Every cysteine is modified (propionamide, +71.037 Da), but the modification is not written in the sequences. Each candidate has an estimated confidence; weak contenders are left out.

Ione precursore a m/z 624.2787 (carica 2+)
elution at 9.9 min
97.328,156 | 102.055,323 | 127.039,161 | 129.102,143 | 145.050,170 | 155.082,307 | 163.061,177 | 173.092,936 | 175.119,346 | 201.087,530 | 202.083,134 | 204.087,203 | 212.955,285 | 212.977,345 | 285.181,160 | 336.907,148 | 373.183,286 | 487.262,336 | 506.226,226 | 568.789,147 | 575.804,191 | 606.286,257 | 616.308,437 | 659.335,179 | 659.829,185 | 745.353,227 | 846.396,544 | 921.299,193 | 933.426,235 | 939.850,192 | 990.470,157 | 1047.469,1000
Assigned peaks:
102.055,immonium E
155.082,GP internal
173.092,a2
175.119,y1
201.087,b2
202.083,GGS internal
487.262,y5
616.308,y6
745.353,y7
846.396,y8
933.426,y9
1047.469,y11
Interpretation: AEGGSTEEGTGPR (almost certain)
Modified residues: none; Calculated mass: 1246.5426 Da; Precursor error: +0.2 ppm; Intensity explained: 57%; Bonds covered: 7 of 12; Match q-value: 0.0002; Order not fixed by the main ion series: A1-E2, G9-P12

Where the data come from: Species sampled: Bos taurus. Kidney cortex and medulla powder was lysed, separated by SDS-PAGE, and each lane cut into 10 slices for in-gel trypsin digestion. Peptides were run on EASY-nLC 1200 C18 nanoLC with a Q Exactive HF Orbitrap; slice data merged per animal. Recorded for this sample: strain: German Holstein; material: kidney cortex and medulla; medium: total mixed ration, 15% crude protein. Digestion enzyme: trypsin. Spectrometer: Q Exactive HF.